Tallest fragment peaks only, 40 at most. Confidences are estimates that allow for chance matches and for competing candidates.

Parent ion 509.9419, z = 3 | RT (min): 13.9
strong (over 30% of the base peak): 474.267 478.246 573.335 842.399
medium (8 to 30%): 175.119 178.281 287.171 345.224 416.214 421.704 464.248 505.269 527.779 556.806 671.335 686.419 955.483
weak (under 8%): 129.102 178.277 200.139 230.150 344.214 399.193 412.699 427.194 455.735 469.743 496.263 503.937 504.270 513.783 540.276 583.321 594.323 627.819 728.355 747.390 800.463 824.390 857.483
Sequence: TKGEPGTGNIVEAVR [99%]
Modified residues: none
Formula: C64H110N20O23
Calculated mass: 1526.8053 Da
Precursor error: -0.9 ppm
Share of listed intensity explained: 81%
Bonds covered: 11 of 14
Protein match: Pyridoxal 5'-phosphate synthase subunit PdxS (pdxS, P37527)
Organism: Bacillus subtilis
Observed mass: 1526.804 Da
Residues the ladder does not order: T1-K2, P5-T7
Peak labels:
mz,ion
175.119,y1
230.150,b2
287.171,b3
345.224,y3
412.699,b9-18^2+
416.214,b4
421.704,b9^2+
427.194,internal-PGTGN
474.267,y4
478.246,b10^2+
503.937,prec-18^3+
504.270,prec-17^3+
527.779,b11^2+
540.276,internal-PGTGNI
556.806,y11^2+
573.335,y5
627.819,b13^2+
671.335,b7
686.419,y6
728.355,b8
800.463,y7
824.390,b9-18
842.399,b9
857.483,y8
955.483,b10

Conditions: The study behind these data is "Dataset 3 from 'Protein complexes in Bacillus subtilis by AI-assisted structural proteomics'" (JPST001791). Derived from Bacillus subtilis subsp. subtilis str. 168. Recorded for this sample: strain: 168; material: cells, soluble proteome; treatment: in-cell crosslinking with DSSO; extract: crosslinked peptides enriched by cation exchange and size exclusion chromatography. The proteins had been digested by trypsin. Acquisition was done on Orbitrap Fusion Lumos.